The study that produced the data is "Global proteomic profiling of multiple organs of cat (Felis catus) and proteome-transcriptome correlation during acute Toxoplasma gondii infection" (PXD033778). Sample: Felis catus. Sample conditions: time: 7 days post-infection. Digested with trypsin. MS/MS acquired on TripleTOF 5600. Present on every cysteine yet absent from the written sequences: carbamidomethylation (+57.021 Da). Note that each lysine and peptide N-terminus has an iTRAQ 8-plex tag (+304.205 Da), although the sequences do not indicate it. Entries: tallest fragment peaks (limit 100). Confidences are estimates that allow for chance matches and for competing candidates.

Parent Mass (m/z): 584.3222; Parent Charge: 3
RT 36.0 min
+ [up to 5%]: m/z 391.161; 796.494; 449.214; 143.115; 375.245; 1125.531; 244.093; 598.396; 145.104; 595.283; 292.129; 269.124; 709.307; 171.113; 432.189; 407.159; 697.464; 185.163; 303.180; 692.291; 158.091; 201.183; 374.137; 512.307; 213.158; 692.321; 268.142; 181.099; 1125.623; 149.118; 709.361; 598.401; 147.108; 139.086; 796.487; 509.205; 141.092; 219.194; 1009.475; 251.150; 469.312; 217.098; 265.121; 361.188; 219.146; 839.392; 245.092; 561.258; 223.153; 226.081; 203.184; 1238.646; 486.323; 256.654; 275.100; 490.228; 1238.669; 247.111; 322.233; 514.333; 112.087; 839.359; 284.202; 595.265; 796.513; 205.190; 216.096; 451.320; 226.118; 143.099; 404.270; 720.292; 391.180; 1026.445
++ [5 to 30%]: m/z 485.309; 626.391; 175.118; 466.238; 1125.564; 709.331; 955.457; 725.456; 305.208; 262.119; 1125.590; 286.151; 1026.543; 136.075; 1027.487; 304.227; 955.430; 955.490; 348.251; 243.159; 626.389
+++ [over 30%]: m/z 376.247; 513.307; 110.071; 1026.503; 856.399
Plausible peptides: {"AHLVAVFNEYQR": 0.99}
Mods: only the fixed ones
Chemical formula: C73[13C]7H123N22[15N]O21
Monoisotopic mass: 1749.9469 Da
Precursor mass error: -1.2 ppm
Intensity explained: 76%
From protein: Annexin (ANXA11, A0ABI7Z3U0)
Residues: 413-424
Protein's organism: Felis catus
Precursor neutral mass: 1749.945 Da
Order not shown by the fragments: none
Interpreted peaks: [(376.247, "b1+"), (513.307, "b2+"), (110.071, "H immonium"), (1026.503, "y8+"), (856.399, "y6+"), (485.309, "a2+"), (626.391, "b3+"), (175.118, "y1+"), (466.238, "y3+"), (1125.564, "y9+"), (709.331, "y5+"), (955.457, "y7+"), (725.456, "b4+"), (262.119, "FN internal"), (286.151, "y2-NH3+"), (136.075, "Y immonium"), (348.251, "a1+"), (391.161, "FNE internal"), (796.494, "b5+"), (449.214, "y3-NH3+"), (244.093, "NE internal"), (598.396, "a3+"), (595.283, "y4+"), (292.129, "YQ internal"), (171.113, "VA internal"), (697.464, "a4+"), (185.163, "LV-CO internal"), (303.180, "y2+"), (692.291, "y5-NH3+"), (158.091, "y1-NH3+"), (213.158, "LV internal"), (1009.475, "y8-NH3+"), (251.150, "HL internal"), (361.188, "VFN internal"), (223.153, "HL-CO internal"), (226.081, "NE-H2O internal"), (1238.646, "y10+"), (490.228, "VFNE internal"), (112.087, "R-NH3 immonium"), (839.359, "y6-NH3+"), (216.096, "NE-CO internal")]